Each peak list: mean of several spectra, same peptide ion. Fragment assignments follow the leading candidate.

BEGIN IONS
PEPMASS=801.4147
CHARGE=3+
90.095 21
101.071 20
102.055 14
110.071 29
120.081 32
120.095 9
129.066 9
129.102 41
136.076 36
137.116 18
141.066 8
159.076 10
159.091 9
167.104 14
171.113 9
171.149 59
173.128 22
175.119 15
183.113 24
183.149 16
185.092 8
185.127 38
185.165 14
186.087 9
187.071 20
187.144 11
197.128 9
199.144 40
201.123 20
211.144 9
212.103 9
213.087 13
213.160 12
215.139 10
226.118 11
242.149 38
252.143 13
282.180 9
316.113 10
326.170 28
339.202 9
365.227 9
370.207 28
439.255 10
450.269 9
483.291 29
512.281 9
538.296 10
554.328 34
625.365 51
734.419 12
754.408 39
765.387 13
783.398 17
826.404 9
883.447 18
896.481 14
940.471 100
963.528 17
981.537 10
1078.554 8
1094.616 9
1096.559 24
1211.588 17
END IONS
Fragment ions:
765.39,y15^2+
199.14,b2
159.08,y1-NH3
754.41,b7-H2O
171.15,a2
101.07,immonium Q
102.06,immonium E
Candidates, best first:
1. VVIN[Deamidated]K[Deamidated]DTTTIIDGVGEEAAIQGR[Deamidated] | speculative
2. VVINK[Deamidated]DTTTIIDGVGEEAAIQ[Deamidated]GR[Deamidated] | speculative

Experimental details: In terms of species, the sample is from Escherichia coli. Fragmentation | HCD.